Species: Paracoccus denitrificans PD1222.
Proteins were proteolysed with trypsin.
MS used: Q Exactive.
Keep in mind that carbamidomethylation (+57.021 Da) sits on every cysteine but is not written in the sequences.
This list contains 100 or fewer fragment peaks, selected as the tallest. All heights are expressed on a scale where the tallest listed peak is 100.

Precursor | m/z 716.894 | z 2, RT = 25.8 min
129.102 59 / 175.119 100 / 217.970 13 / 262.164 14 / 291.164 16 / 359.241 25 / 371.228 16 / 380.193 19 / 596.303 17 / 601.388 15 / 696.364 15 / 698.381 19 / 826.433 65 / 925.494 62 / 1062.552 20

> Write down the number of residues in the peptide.
12 residues.

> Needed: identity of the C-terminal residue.
Arginine, written R.

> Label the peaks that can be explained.
ion	m/z
y1	175.119
y3	359.241
b3	371.228
int(LEH)	380.193
y10(2+)	596.303
y7	826.433
y8	925.494
y9	1062.552

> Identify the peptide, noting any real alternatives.
KLEHVSGWHIAR
Chance of being right: 0.99
Runners-up: n/a